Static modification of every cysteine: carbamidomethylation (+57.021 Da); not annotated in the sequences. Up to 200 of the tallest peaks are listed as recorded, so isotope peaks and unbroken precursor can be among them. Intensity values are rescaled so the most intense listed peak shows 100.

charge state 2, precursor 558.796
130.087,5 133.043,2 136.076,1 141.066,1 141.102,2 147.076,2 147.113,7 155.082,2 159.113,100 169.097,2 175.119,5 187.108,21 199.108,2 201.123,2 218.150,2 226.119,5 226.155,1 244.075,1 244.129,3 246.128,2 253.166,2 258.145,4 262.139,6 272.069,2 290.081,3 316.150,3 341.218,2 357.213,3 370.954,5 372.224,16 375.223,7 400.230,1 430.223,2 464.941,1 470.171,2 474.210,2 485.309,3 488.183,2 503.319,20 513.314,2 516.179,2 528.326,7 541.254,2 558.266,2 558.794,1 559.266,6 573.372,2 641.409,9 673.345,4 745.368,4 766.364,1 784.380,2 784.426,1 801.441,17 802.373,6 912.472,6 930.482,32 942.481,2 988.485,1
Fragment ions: 147.113 = y1 +K, 218.150 = y2 +A, 372.224 = y4 +PG, 528.326 = y5 +R, 641.409 = y6 +L, 801.441 = y7 +C, 930.482 = y8 +E, 187.108 = b2 +SV, 316.150 = b3 +E, 745.368 = b6 +CLR, 130.087 = y1-NH3, 201.123 = y2-NH3, 258.145 = y3-NH3, 912.472 = y8-H2O, 169.097 = b2-H2O, 159.113 = a2, 558.794 = parent^2+, 155.082 = internal-PG, 226.119 = internal-PGA, 272.069 = internal-EC-H2O, 290.081 = internal-EC, 430.223 = internal-CLR, 559.266 = internal-ECLR, 133.043 = imm. C(cam)
Sequence: SVECLRPGAK
Estimated probability: 99%
Mods: only the fixed ones
Calculated mass: 1115.5757 Da
Share of listed intensity explained: 72%
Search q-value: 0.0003
Organism: Equus caballus
Precursor neutral mass: 1115.577 Da
Residues whose order the peaks leave open: S1-V2, P7-G8

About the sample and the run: Material from Equus caballus was analysed. Sample conditions: material: synovial fluid; health: healthy; collection: post mortem, abattoir; extract: ProteoMiner low-abundance protein enrichment, on-bead tryptic digest. Digestion was done with trypsin. What were the spectra measured on? Q Exactive.